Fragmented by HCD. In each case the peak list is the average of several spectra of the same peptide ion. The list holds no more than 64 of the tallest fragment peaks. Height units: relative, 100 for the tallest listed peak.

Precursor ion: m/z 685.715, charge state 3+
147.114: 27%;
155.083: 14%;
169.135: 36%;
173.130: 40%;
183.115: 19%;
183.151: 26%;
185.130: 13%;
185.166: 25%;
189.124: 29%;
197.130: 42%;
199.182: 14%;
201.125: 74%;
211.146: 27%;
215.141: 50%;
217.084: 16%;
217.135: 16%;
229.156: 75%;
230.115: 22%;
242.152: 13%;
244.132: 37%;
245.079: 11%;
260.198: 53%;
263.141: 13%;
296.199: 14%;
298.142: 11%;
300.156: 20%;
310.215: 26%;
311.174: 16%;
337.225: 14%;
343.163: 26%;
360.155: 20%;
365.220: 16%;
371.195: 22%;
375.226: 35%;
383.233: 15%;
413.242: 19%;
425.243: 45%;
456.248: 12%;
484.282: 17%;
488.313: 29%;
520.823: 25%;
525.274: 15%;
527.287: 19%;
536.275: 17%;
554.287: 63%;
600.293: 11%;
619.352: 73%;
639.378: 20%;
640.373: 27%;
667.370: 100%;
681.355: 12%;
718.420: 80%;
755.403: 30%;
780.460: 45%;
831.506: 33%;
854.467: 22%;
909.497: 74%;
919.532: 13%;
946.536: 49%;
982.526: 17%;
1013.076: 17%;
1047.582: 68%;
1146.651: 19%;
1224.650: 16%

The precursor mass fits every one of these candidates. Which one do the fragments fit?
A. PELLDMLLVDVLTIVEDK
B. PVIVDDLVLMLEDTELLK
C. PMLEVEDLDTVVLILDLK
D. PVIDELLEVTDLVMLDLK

D

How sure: 0.99
Identified fragments: 147.11 y1, 260.20 y2, 375.23 y3, 488.31 y4, 619.35 y5, 718.42 y6, 831.51 y7, 946.54 y8, 1047.58 y9, 1146.65 y10, 197.13 b2, 310.22 b3, 425.24 b4, 554.29 b5, 667.37 b6, 780.46 b7, 909.50 b8, 1224.65 b11, 536.28 b5-H2O, 169.14 a2, 639.38 a6, 173.13 int. VT-CO, 183.12 int. VT-H2O, 201.13 int. VT, 217.08 int. TD, 245.08 int. DE, 360.16 int. MLD